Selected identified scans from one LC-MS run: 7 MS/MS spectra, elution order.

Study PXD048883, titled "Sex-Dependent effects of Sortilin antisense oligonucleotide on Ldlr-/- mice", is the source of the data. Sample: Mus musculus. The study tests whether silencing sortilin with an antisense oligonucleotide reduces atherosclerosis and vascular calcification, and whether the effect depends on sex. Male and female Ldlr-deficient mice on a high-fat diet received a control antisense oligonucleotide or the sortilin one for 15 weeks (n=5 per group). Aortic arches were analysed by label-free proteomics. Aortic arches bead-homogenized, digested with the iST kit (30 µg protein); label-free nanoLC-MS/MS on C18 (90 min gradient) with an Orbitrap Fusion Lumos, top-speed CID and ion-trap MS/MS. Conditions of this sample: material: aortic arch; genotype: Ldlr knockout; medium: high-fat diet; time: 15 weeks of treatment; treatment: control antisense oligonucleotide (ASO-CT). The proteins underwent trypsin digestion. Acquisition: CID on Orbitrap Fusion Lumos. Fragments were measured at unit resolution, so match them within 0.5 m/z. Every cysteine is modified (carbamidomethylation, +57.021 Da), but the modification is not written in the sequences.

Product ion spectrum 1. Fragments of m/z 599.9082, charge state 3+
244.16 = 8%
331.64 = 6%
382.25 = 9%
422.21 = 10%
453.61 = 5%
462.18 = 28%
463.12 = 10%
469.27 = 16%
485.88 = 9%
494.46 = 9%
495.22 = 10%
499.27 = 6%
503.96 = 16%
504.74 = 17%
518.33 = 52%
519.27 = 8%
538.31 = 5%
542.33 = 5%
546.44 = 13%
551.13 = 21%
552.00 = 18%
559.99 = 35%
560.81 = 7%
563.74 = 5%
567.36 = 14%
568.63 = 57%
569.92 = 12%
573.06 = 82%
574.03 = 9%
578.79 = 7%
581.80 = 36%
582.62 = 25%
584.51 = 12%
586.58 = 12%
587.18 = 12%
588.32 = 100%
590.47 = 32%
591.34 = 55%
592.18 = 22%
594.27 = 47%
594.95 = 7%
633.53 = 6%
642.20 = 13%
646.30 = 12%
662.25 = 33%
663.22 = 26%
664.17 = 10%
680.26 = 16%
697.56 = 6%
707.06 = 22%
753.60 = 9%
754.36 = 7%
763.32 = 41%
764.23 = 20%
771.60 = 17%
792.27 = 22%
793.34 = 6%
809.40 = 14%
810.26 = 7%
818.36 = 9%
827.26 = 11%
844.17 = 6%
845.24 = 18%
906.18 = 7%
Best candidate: M(+15.99)QNDSAENETAEGEEK, probability 99%
Cleavages seen: 6 of 15
Assigned peaks: y6++ = 331.64, y7++ = 382.25, b8++ = 453.61, y4 = 462.18, y4 isotope = 463.12, y9++ = 503.96, b9++ = 518.33, b10++ or y10++ = 568.63, y5 = 591.34, parent-H2O+++ = 594.27, y6 = 662.25, y7 = 763.32, y7 isotope = 764.23, b7 = 792.27, b7 isotope = 793.34, b8 = 906.18

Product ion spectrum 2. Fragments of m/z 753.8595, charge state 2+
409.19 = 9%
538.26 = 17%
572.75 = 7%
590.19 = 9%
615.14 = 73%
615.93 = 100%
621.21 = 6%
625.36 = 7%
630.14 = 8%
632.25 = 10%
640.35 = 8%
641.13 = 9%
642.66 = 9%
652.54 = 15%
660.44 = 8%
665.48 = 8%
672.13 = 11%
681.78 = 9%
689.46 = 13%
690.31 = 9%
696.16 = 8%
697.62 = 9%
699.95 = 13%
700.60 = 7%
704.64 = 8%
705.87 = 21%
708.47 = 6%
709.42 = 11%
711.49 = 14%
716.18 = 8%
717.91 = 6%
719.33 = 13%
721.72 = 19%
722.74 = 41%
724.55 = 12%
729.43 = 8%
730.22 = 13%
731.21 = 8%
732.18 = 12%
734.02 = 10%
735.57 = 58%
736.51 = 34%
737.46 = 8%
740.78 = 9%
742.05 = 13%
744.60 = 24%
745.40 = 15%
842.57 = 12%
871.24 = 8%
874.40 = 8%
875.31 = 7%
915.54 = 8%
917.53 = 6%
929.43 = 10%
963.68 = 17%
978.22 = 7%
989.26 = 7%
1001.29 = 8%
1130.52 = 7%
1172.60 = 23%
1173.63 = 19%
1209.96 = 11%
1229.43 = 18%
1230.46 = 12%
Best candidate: M(+15.99)TQEQLQNELEK, probability 90%
Cleavages seen: 4 of 11
Assigned peaks: y10++ = 630.14, y5 = 632.25, b6-H2O = 729.43, b6-NH3 = 730.22, b6-NH3 isotope = 731.21, b8 = 989.26, y9 = 1130.52

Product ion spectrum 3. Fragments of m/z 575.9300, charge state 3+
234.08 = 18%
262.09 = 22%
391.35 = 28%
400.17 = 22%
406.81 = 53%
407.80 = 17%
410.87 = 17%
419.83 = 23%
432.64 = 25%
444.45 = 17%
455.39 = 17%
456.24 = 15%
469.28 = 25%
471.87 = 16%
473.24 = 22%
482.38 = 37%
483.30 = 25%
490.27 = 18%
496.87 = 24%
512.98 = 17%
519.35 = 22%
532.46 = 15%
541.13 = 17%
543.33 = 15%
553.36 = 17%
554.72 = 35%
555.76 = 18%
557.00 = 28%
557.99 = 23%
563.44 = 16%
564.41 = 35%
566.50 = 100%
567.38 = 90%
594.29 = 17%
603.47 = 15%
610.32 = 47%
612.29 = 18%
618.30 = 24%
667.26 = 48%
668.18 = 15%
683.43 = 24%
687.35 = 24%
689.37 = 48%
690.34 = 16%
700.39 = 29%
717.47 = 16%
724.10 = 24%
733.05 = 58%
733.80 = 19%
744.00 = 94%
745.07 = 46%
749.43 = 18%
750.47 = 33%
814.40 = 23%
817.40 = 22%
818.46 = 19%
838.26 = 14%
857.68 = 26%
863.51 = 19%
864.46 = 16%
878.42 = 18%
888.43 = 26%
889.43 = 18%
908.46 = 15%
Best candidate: NFMNSPM(+15.99)AQADWVAK, probability 99%
Cleavages seen: 9 of 14
Assigned peaks: a2 = 234.08, b2 = 262.09, b7++ = 419.83, b8++ = 455.39, b9++ = 519.35, b10++ = 554.72, y10++ = 566.50, b5 = 594.29, y11++ = 610.32, b11++ = 612.29, y5 = 618.30, y12++ = 667.26, y6 = 689.37, y6 isotope = 690.34, y13++ = 733.05, y7 = 817.40, b7 = 838.26, y8 = 888.43, y8 isotope = 889.43

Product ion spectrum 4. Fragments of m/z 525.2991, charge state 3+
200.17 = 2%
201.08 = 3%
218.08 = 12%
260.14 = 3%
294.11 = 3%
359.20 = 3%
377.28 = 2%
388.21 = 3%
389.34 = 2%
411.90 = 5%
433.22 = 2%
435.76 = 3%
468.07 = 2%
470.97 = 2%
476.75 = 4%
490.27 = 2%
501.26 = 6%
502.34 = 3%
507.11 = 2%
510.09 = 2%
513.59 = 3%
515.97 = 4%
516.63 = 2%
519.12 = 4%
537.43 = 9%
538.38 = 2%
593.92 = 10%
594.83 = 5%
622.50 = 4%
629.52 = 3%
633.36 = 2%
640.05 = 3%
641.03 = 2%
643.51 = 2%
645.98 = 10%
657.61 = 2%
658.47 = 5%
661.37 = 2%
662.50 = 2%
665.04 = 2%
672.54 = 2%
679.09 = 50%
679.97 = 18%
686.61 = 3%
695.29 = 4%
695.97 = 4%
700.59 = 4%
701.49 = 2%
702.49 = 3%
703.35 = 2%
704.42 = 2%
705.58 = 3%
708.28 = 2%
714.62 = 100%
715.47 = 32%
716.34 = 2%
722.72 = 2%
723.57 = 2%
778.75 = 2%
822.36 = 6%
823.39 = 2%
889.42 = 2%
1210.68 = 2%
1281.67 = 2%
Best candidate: EVSSLQQTVTLLQK, probability 90%
Cleavages seen: 3 of 13
Assigned peaks: a2 = 201.08, y3 = 388.21, y4 = 501.26, b10++ = 537.43, b11++ = 593.92, b13++ = 714.62

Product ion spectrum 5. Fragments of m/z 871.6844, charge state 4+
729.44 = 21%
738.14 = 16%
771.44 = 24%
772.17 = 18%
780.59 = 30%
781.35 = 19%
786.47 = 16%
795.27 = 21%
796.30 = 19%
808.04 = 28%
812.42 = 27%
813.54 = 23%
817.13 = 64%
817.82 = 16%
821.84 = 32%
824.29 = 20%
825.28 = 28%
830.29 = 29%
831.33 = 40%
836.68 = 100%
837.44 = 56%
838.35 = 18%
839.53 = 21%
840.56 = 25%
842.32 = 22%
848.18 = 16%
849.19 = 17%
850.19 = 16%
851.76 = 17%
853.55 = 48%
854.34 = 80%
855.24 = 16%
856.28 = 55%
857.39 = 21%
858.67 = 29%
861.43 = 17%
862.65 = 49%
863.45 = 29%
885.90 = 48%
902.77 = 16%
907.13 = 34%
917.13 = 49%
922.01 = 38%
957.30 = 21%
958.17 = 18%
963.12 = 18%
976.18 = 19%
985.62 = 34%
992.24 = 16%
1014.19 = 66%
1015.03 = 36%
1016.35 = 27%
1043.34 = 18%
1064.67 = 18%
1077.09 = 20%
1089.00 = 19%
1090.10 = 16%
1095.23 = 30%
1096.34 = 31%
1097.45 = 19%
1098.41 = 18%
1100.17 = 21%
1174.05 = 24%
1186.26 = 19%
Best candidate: NSPPPSSYPSVENTGGAVAGPHPGGSLLPTDEGLPK, probability 90%
Cleavages seen: 6 of 35
Assigned peaks: b8 = 830.29, y8 = 856.28, y8 isotope = 857.39, b19++ = 907.13, y21++ = 985.62, y22++ or b10 = 1014.19, y23++ = 1064.67, y25++ = 1186.26

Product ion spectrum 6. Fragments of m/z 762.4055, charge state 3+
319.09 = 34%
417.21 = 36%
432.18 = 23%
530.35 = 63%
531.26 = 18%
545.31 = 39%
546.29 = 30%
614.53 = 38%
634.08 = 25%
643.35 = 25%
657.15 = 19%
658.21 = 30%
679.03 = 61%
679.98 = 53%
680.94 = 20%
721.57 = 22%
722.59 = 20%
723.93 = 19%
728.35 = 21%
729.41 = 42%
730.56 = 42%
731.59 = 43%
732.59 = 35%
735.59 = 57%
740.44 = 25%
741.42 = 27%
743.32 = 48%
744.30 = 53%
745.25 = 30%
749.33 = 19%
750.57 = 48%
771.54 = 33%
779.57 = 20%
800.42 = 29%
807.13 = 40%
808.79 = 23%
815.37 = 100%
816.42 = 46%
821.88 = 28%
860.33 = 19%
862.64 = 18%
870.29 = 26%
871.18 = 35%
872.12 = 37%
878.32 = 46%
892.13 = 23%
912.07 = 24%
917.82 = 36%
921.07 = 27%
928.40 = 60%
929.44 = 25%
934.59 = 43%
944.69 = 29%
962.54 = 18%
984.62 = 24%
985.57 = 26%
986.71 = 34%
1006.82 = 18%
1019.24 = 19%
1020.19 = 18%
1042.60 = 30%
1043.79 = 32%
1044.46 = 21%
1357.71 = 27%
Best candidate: VGIGAFPTEQINEIGDLLQNR at M+1, probability 90%
Cleavages seen: 8 of 20
Assigned peaks: y3 = 417.21, y4 = 530.35, y4 isotope = 531.26, b6 = 545.31, b12++ = 614.53, y5 = 643.35, b13++ = 679.03, b14++ = 735.59, y6-NH3 = 741.42, b8 = 743.32, y13++ = 771.54, y7 = 815.37, y7 isotope = 816.42, y14++ or b16++ = 821.88, y15++ = 870.29, b17++ = 878.32, y8 = 928.40, y8 isotope = 929.44, b18++ = 934.59

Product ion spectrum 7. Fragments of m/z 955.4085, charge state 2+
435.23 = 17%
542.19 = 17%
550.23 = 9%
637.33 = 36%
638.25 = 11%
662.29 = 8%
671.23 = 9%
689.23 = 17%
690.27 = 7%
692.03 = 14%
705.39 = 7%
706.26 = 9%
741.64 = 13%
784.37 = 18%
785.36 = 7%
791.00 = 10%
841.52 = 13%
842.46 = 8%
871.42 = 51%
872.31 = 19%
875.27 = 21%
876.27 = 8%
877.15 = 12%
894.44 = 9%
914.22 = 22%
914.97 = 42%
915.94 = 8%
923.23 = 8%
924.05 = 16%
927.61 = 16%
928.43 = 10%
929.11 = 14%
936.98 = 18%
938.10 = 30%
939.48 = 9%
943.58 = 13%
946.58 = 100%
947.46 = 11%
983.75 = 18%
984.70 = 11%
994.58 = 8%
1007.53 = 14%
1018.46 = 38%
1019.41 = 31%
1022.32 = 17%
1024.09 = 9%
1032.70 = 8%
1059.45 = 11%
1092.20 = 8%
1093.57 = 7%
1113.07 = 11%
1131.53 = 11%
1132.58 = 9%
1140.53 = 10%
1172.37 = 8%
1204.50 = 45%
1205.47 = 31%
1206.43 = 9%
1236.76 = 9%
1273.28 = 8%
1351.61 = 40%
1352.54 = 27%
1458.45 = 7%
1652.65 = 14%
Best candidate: QEDGEFWM(+15.99)SFSDFLR, probability 99%
Cleavages seen: 9 of 14
Assigned peaks: y3 = 435.23, b5-NH3 = 542.19, y4 = 550.23, y5 = 637.33, y5 isotope = 638.25, b6-NH3 = 689.23, b6-NH3 isotope = 690.27, b6 = 706.26, y6 = 784.37, y6 isotope = 785.36, y7 = 871.42, y7 isotope = 872.31, b7-NH3 = 875.27, b7-NH3 isotope = 876.27, parent-H2O++ = 946.58, y8 = 1018.46, y8 isotope = 1019.41, b8-NH3 = 1022.32, y9 = 1204.50, y9 isotope = 1205.47, y10 = 1351.61, y10 isotope = 1352.54, b12-NH3 = 1458.45, y13 = 1652.65